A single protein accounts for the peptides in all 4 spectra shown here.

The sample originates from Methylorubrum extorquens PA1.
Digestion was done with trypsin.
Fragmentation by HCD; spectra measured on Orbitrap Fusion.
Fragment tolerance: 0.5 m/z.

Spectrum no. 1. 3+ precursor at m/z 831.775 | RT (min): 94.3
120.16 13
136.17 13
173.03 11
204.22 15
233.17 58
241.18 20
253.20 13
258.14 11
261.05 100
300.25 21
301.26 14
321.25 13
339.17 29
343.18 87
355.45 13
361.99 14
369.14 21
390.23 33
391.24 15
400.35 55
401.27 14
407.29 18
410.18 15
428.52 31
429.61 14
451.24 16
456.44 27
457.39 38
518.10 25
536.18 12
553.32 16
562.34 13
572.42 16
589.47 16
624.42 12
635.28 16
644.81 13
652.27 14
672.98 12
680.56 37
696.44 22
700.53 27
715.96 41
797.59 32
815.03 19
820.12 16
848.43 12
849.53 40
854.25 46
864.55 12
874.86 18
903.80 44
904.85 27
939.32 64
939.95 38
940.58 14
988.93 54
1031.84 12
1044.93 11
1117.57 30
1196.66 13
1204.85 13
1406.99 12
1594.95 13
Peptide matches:
- MEEQVAVIYAGVNGYLDKLPVGK [0.99]
Peak labels:
136.17  imm Y
204.22  y2
233.17  a2
261.05  b2
321.25  y6^2
390.23  b3
400.35  y4
401.27  y4 M+1
518.10  b4
624.42  y6-NH3
652.27  y12^2
680.56  y13^2
715.96  y14^2
797.59  y15^2
854.25  y16^2
903.80  y17^2
939.32  y18^2
988.93  y19^2
1117.57  b10-NH3 or y21^2

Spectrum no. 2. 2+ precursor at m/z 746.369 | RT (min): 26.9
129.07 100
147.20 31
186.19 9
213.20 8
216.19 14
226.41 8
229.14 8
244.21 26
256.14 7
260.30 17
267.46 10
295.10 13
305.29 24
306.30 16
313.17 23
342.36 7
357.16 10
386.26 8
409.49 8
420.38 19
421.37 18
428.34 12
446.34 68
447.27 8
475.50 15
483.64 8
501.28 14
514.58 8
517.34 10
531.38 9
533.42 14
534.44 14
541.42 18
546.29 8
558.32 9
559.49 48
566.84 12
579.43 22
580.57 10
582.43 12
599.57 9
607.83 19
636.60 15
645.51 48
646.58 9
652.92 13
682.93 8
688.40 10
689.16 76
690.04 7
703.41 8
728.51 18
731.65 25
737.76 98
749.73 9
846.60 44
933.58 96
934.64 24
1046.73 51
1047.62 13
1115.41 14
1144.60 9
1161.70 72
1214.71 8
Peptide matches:
- DSKDLSDANANTLK [0.99]
Peak labels:
147.20  y1
260.30  y2
428.34  b4-H2O
446.34  b4
447.27  b4 M+1
475.50  y4
531.38  a5
541.42  b5-H2O
559.49  b5
645.51  y12^2
689.16  y13^2
731.65  y7
737.76  precursor-H2O^2
846.60  y8
933.58  y9
934.64  y9 M+1
1046.73  y10
1047.62  y10 M+1
1161.70  y11
1214.71  b12-H2O

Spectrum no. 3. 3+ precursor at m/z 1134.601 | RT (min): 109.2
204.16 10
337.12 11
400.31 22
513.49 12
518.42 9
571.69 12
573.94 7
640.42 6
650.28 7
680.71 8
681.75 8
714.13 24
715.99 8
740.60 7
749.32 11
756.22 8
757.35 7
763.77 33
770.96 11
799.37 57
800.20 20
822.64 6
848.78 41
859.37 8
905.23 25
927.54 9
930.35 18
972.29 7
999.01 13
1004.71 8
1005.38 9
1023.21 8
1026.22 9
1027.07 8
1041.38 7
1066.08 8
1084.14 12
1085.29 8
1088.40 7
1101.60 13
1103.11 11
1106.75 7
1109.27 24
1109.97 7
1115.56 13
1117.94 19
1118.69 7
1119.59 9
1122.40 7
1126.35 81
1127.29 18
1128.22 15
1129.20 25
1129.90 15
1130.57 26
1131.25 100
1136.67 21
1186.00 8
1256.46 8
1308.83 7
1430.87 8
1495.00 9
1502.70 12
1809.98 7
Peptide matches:
- (pyro)-QPQFSPLKMEEQVAVIYAGVNGYLDKLPVGK [0.99]
Peak labels:
204.16  y2
337.12  b3
400.31  y4
513.49  y5
640.42  a6
680.71  y13^2
714.13  b12^2
715.99  y14^2
763.77  b13^2
799.37  b14^2
848.78  b15^2
905.23  b16^2
930.35  y18-H2O^2
1186.00  b22^2
1430.87  y14

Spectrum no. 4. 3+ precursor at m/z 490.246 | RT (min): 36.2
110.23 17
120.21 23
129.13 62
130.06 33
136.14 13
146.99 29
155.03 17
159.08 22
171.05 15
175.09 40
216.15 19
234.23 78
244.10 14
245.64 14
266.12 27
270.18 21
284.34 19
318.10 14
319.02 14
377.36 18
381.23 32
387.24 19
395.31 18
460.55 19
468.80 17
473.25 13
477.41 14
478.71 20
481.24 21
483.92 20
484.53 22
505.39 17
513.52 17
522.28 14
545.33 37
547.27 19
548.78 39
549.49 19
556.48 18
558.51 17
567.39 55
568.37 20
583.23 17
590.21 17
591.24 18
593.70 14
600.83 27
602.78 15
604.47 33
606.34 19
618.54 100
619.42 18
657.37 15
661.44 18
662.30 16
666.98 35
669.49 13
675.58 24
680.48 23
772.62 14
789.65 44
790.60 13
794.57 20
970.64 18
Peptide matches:
- HQDWLNAVRDSK [0.99]
Peak labels:
110.23  imm H
129.13  y1-H2O
159.08  imm W
234.23  y2
284.34  b4^2
381.23  b3
395.31  y7^2
484.53  precursor-H2O^3
505.39  y4
567.39  b4
568.37  b4 M+1
604.47  y5
618.54  b10^2
675.58  y6
680.48  b5
789.65  y7
790.60  y7 M+1
794.57  b6

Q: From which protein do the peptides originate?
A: ATP synthase subunit alpha (atpA, A9W2R3).

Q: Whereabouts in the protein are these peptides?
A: QPQFSPLKMEEQVAVIYAGVNGYLDKLPVGK (430-460), MEEQVAVIYAGVNGYLDKLPVGK (438-460), HQDWLNAVRDSK (476-487), DSKDLSDANANTLK (485-498).

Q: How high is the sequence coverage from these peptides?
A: 54 of 509 residues; coverage 11%.